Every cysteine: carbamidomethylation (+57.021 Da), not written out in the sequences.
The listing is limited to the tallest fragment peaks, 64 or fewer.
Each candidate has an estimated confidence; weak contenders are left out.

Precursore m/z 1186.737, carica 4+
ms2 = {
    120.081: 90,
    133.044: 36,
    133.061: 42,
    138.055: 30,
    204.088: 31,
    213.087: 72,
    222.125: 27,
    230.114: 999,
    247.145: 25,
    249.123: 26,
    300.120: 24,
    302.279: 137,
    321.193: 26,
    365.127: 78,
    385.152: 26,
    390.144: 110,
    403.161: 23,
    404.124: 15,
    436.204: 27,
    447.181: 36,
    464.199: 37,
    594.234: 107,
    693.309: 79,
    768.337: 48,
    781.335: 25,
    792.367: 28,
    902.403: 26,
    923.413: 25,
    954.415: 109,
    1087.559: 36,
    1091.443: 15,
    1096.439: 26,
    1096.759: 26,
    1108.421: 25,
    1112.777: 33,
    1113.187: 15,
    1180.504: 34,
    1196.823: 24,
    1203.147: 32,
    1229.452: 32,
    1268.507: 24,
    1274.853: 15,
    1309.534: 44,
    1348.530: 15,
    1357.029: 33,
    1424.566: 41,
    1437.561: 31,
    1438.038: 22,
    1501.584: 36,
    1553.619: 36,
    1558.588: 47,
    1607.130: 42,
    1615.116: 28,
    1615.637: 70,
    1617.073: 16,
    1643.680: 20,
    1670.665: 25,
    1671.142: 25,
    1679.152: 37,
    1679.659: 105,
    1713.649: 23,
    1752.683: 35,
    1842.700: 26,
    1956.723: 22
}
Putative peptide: DTWVEHWPEEDECQDEENQKQCQDLGAFTESMVVFGCPN 99%
Modified residues: only the fixed ones; Calculated monoisotopic mass: 4742.9207 Da; Intensity explained: 72%; Cleavages seen: 22 of 38; Neutral mass: 4742.919 Da
Ion assignments:
ion	m/z
imm. F	120.081
imm. C(cam)	133.044
y1	133.061
y2-NH3	213.087
y2	230.114
internal VF	247.145
internal FT	249.123
internal FGC	365.127
b3-H2O	385.152
y3	390.144
b3	403.161
internal CQD	404.124
internal VFGC	464.199
y5	594.234
y6	693.309
b6	768.337
y7	792.367
y8	923.413
b7	954.415
b9	1180.504
b10	1309.534
b21-NH3(2+)	1348.530
b21(2+)	1357.029
b11	1424.566
b12	1553.619
b24(2+)	1558.588
b25(2+)	1615.116
b26(2+)	1643.680
b27-NH3(2+)	1670.665
b27(2+)	1679.152
b27(2+) 13C	1679.659
b13	1713.649
b28(2+)	1752.683
b15	1956.723

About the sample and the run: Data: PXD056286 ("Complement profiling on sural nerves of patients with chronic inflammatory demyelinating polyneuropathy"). The sample was sourced from Homo sapiens. Experimental condition: material: sural nerve. Digestion: trypsin. Run on Q Exactive HF, fragmented with HCD.